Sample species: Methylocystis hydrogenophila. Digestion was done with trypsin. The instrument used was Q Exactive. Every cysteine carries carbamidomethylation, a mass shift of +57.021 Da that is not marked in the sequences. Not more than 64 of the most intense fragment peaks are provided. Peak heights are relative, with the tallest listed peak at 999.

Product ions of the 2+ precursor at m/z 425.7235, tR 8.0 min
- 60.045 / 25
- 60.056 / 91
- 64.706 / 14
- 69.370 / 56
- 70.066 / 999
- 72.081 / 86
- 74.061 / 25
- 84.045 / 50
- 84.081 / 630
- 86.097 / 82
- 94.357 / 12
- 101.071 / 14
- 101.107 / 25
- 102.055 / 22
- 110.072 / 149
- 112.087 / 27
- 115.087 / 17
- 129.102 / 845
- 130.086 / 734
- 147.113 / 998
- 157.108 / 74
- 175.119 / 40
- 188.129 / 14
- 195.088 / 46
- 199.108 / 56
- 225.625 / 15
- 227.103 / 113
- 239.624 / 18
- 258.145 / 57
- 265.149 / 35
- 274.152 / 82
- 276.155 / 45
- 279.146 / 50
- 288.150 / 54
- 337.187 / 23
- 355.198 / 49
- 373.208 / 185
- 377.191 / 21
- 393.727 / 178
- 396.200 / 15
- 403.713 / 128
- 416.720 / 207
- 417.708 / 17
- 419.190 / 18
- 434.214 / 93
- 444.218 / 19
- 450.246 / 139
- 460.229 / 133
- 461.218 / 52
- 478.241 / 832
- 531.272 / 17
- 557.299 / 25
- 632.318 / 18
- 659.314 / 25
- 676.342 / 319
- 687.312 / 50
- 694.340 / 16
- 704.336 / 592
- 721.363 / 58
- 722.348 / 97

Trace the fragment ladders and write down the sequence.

The neutral mass of the precursor (m/z 425.7235, 2+) is 849.432 Da.

y ions, from the C-terminus, starting at water plus a proton (19.018):
y1 147.113: +128.095 = K
y2 276.155: +129.042 = E
y3 373.208: +97.053 = P
y5 531.272: +158.064 = a gap that may be A + S, or G + T (this step gives no order)
y6 694.340: +163.068 = Y
From the last y ion up to MH+: 156.10 = R

b-ion series, N-terminus onward, starting at 1.007 (a proton):
b ion 377.191: +376.184 = an unread stretch
b ion 478.241: +101.050 = T
b ion 704.336: +226.095 = a gap that may be E + P (this step gives no order)
Going from the last b ion to the whole peptide (MH+ minus water): 128.09 = K

Between the cleavages of b 377.191 and y 531.272, by the precursor mass: 57.02 = G

Peptide match RYGTPEK; calc. mass 849.434 Da.

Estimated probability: 99%
Identified fragments: immonium P = 70.07, y1 = 147.11, y1-H2O = 129.10, b4 = 478.24, y1-NH3 = 130.09, immonium K-NH3 = 84.08, b6 = 704.34, a6 = 676.34, precursor-H2O^2+ = 416.72, y3 = 373.21, a4 = 450.25, b4-H2O = 460.23, PE internal = 227.10, y2-H2O = 258.15, TP internal = 199.11, b5^2+ = 288.15, b4-NH3 = 461.22, immonium E-H2O = 84.05, b5-H2O^2+ = 279.15, b6-NH3 = 687.31, y3-H2O = 355.20, y2 = 276.16, immonium R-NH3 = 112.09, immonium T = 74.06, immonium K = 101.11, immonium E = 102.06, b3 = 377.19, b4^2+ = 239.62, YGTP internal = 419.19, y5 = 531.27, y6 = 694.34